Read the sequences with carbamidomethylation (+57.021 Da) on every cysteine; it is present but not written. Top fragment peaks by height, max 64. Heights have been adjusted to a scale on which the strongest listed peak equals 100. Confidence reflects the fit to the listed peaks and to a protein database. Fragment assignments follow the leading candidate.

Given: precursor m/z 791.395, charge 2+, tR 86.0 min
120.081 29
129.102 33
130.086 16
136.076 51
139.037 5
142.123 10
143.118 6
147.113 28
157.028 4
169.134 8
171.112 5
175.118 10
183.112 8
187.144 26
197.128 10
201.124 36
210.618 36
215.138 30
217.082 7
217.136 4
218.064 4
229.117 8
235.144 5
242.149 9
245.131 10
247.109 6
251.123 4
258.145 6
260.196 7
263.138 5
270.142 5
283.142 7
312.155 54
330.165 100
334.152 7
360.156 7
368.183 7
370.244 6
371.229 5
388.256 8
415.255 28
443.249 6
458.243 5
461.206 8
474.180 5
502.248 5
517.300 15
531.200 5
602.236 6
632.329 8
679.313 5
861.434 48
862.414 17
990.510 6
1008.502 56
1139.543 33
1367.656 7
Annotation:
y1 +K 147.11
y2 +L 260.20
y3 +Q 388.26
y4 +E 517.30
y5 +D 632.33
y8 +AGT 861.43
y9 +F 1008.50
y10 +M 1139.54
y12 +DI 1367.66
b2 +IT 215.14
b3 +D 330.17
b4 +I 443.25
y1-H2O 129.10
y1-NH3 130.09
y3-H2O 370.24
y3-NH3 371.23
b2-H2O 197.13
b3-H2O 312.16
a2 187.14
a4 415.26
int DI-CO 201.12
int TD 217.08
int IM-CO 217.14
int DI 229.12
int QL 242.15
int IM 245.13
int DIM 360.16
int TDIM 461.21
int TDEQ 474.18
imm F 120.08
Sequence: ITDIMFAGTDEQLK
Est. probability: 99%
Not ruled out: nothing close
Modifications: none
Calculated mass: 1580.7756 Da
Backbone bonds with an ion: 10 of 13
Order taken from the database: I1-T2, A7-T9

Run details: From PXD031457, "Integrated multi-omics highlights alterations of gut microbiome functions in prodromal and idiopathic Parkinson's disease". The sample: organism: human gut metagenome; material: feces. The protein sample was treated with trypsin for digestion. The mass spectrometer was Q Exactive HF.